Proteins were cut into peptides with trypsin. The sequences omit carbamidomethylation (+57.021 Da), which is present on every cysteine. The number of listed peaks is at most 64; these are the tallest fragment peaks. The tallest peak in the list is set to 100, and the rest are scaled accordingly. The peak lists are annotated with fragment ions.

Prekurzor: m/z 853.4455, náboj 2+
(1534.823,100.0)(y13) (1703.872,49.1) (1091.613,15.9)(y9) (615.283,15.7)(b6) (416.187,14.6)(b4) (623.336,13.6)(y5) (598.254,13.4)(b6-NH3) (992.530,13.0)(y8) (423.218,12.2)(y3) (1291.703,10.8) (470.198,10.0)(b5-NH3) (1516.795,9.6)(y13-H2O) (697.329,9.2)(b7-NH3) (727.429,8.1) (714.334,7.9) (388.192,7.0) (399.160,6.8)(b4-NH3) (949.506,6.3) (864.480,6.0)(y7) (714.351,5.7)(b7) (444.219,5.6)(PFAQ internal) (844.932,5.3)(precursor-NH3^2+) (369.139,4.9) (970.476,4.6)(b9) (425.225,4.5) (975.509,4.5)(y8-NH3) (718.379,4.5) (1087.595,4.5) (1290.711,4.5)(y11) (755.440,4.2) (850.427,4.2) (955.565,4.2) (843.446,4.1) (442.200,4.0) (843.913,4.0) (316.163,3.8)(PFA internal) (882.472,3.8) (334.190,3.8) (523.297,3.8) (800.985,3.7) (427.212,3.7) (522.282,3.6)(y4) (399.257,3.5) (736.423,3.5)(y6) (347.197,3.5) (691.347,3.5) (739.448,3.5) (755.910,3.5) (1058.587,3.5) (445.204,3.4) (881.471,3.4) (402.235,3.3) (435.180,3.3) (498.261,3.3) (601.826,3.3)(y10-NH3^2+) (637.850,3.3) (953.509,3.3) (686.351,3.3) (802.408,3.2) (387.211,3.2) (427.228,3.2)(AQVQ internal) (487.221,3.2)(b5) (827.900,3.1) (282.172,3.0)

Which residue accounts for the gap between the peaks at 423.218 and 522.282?
Between the peaks lies a gap of 99.064, matching valine (V), for which the residue mass is 99.068.

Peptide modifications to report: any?
No modification to report.

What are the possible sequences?
GNPFAQVQQLTVFEK - 0.99

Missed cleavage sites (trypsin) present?
No site was missed.

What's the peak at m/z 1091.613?
The ion observed at m/z 1091.613 is y9. It represents the last 9 residues (VQQLTVFEK), charge 1+.

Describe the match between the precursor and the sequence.
Referenced to the computed m/z of 853.4490, the error is -4.1 ppm.

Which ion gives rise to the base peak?
Ion: y13. m/z: 1534.823. Corresponds to the last 13 residues (PFAQVQQLTVFEK), charge 1+.